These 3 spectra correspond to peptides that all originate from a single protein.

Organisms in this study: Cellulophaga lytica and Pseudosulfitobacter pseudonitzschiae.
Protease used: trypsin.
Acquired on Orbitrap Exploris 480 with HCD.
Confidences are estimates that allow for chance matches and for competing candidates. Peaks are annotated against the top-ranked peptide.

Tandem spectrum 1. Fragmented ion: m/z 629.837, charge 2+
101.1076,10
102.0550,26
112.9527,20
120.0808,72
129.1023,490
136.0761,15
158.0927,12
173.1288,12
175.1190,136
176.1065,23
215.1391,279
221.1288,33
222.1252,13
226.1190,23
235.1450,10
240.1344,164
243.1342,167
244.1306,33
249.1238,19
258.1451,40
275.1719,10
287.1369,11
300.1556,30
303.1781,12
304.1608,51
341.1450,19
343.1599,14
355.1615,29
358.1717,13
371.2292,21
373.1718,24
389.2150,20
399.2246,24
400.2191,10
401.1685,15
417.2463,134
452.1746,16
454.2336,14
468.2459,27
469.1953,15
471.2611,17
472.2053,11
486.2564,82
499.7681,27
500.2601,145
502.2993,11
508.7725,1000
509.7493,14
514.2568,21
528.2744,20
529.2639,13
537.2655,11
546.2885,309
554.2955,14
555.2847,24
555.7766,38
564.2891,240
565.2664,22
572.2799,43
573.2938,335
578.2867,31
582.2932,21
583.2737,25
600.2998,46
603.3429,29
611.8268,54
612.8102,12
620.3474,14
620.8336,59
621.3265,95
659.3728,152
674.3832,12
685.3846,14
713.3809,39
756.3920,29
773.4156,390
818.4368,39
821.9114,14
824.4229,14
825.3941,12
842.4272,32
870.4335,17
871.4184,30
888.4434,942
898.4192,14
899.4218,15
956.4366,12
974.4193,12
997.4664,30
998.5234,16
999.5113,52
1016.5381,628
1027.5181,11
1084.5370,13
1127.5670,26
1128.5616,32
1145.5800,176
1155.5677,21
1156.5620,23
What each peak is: {"y1 +R": 175.1190, "y2 +E": 304.1608, "y3 +L": 417.2463, "y4 +E": 546.2885, "y5 +I": 659.3728, "y6 +N": 773.4156, "y7 +D": 888.4434, "y8 +K": 1016.5381, "y8²⁺": 508.7725, "y9 +E": 1145.5800, "y9²⁺": 573.2938, "b2 +IE": 243.1342, "b3 +K": 371.2292, "b4 +D": 486.2564, "b5 +N": 600.2998, "b6 +I": 713.3809, "b7 +E": 842.4272, "y1-NH3": 158.0927, "y2-NH3": 287.1369, "y3-NH3": 400.2191, "y4-H2O": 528.2744, "y4-NH3": 529.2639, "y6-NH3": 756.3920, "y7-H2O": 870.4335, "y7-NH3": 871.4184, "y8-H2O": 998.5234, "y8-NH3": 999.5113, "y8-H2O²⁺": 499.7681, "y8-NH3²⁺": 500.2601, "y9-H2O": 1127.5670, "y9-NH3": 1128.5616, "y9-H2O²⁺": 564.2891, "b4-H2O": 468.2459, "b5-H2O": 582.2932, "b5-NH3": 583.2737, "b7-H2O": 824.4229, "b7-NH3": 825.3941, "a2": 215.1391, "a6": 685.3846, "p-H2O²⁺": 620.8336, "p-NH3²⁺": 621.3265, "internal-EK-H2O": 240.1344, "internal-KD": 244.1306, "internal-EK": 258.1451, "internal-DNI": 343.1599, "internal-EKD-H2O": 355.1615, "internal-KDN": 358.1717, "internal-EKD": 373.1718, "internal-DNIE": 472.2053, "imm K": 101.1076, "imm E": 102.0550}
First choice: IEKDNIELER
Chance of being right: 0.99

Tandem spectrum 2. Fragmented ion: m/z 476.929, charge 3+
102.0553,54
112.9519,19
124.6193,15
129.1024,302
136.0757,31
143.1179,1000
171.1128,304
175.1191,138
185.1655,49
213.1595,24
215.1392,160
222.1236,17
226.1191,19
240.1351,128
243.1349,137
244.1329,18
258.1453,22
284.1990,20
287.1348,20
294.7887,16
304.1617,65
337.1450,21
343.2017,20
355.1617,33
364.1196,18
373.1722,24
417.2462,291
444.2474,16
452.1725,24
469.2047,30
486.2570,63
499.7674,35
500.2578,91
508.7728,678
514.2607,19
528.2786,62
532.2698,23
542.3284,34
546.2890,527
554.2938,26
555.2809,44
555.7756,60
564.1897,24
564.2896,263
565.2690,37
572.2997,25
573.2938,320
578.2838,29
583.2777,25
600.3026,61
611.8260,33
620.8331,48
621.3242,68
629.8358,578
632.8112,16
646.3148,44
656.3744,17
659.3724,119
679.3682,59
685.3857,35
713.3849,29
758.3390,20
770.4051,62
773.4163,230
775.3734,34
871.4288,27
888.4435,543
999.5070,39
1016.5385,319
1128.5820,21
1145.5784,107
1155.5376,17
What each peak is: {"y1 +R": 175.1191, "y2 +E": 304.1617, "y3 +L": 417.2462, "y4 +E": 546.2890, "y5 +I": 659.3724, "y6 +N": 773.4163, "y7 +D": 888.4435, "y8 +K": 1016.5385, "y8²⁺": 508.7728, "y9 +E": 1145.5784, "y9²⁺": 573.2938, "y10²⁺ +I": 629.8358, "y11²⁺ +V": 679.3682, "b2 +AV": 171.1128, "b3 +I": 284.1990, "b7": 770.4051, "y2-NH3": 287.1348, "y4-H2O": 528.2786, "y8-NH3": 999.5070, "y8-H2O²⁺": 499.7674, "y8-NH3²⁺": 500.2578, "y9-H2O²⁺": 564.2896, "y10-H2O²⁺": 620.8331, "y10-NH3²⁺": 621.3242, "a2": 143.1179, "internal-VI-CO": 185.1655, "internal-VI": 213.1595, "internal-IE-CO": 215.1392, "internal-EK-H2O": 240.1351, "internal-IE": 243.1349, "internal-EK": 258.1453, "internal-EKD-H2O": 355.1617, "internal-EKD": 373.1722, "internal-IEKD": 486.2570, "imm E": 102.0553}
First choice: AVIEKDNIELER
Chance of being right: 0.99

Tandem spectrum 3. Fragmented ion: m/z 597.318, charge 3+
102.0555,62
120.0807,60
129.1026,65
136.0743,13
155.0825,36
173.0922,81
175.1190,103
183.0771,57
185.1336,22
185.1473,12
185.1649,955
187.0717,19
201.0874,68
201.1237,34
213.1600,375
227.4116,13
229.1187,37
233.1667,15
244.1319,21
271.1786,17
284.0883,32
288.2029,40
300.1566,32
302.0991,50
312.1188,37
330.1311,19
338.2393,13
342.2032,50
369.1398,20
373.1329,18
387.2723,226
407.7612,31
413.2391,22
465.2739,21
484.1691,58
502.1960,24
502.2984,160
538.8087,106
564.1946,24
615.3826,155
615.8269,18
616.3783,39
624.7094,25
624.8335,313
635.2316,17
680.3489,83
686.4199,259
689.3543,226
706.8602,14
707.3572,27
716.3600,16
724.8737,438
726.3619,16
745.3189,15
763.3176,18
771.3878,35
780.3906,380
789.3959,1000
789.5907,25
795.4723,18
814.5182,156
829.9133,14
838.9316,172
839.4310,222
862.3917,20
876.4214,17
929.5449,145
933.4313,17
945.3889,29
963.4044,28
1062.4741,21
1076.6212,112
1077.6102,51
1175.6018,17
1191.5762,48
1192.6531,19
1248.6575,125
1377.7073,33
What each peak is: {"y1 +R": 175.1190, "y2 +L": 288.2029, "y3 +V": 387.2723, "y4 +D": 502.2984, "y5 +I": 615.3826, "y6 +A": 686.4199, "y7 +K": 814.5182, "y7²⁺": 407.7612, "y8 +D": 929.5449, "y8²⁺": 465.2739, "y9²⁺ +F": 538.8087, "y11 +GD": 1248.6575, "y11²⁺": 624.8335, "y12 +E": 1377.7073, "y12²⁺": 689.3543, "y13²⁺ +A": 724.8737, "y14²⁺ +E": 789.3959, "y15²⁺ +V": 838.9316, "b2 +LV": 213.1600, "b3 +E": 342.2032, "b4 +A": 413.2391, "y2-NH3": 271.1786, "y11-H2O²⁺": 615.8269, "y12-H2O²⁺": 680.3489, "y13-NH3²⁺": 716.3600, "y14-H2O²⁺": 780.3906, "a2": 185.1649, "internal-EA-CO": 173.0922, "internal-EA-H2O": 183.0771, "internal-EG": 187.0717, "internal-EA": 201.0874, "internal-VE-CO": 201.1237, "internal-VE": 229.1187, "internal-DK": 244.1319, "internal-EGD-H2O": 284.0883, "internal-VEA": 300.1566, "internal-EGD": 302.0991, "internal-EAE-H2O": 312.1188, "internal-EAE": 330.1311, "internal-AEGD": 373.1329, "imm E": 102.0555, "imm F": 120.0807, "y15²⁺ isotope": 839.4310}
First choice: LVEAEGDFDKAIDVLR
Chance of being right: 0.99

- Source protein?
  Elongation factor Ts (tsf, F0RC27, Cellulophaga lytica).

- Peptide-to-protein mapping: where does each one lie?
  LVEAEGDFDKAIDVLR (27-42), AVIEKDNIELER (209-220), IEKDNIELER (211-220).

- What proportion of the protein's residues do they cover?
  Coverage: 28 of 321 residues, 9%.